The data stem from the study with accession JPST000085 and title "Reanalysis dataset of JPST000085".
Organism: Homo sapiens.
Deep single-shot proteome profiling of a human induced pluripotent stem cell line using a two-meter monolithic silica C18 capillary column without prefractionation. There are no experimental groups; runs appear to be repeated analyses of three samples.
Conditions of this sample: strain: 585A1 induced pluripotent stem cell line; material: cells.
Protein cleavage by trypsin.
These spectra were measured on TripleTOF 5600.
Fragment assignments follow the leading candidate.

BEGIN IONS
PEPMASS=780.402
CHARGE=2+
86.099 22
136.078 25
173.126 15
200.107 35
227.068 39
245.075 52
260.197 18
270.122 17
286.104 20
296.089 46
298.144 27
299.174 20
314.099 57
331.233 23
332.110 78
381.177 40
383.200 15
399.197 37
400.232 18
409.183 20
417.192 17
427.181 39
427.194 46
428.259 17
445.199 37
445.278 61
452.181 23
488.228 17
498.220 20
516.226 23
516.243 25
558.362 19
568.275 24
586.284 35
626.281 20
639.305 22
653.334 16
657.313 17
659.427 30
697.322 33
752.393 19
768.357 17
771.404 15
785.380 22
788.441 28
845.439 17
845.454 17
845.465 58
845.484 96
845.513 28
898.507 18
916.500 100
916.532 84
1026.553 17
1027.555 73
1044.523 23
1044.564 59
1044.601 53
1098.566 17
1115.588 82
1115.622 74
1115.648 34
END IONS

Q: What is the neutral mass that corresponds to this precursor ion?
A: 1558.789 Da, the result of (m/z minus 1.00728) times 2.

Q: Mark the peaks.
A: 260.197 is y2 +LK, 331.233 is y3 +A, 445.278 is y4 +N, 558.362 is y5 +I, 788.441 is y7 +ET, 845.465 is y8 +G, 916.500 is y9 +A, 1044.564 is y10 +Q, 1115.622 is y11 +A, 245.075 is b2 +ED, 332.110 is b3 +S, 445.199 is b4 +L, 516.226 is b5 +A, 428.259 is y4-NH3, 898.507 is y9-H2O, 1026.553 is y10-H2O, 1027.555 is y10-NH3, 1098.566 is y11-NH3, 227.068 is b2-H2O, 314.099 is b3-H2O, 427.181 is b4-H2O, 498.220 is b5-H2O, 626.281 is b6-H2O, 697.322 is b7-H2O, 771.404 is precursor-H2O²⁺, 86.099 is immonium L/I

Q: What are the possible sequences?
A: EDSLAQAGETINALK [almost certain]

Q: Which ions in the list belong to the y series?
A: y2, y3, y4, y5, y7, y8, y9, y10 and y11.

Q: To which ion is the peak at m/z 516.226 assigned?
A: The annotation at m/z 516.226 is b5, which stands for the first 5 residues (EDSLA), charge 1+.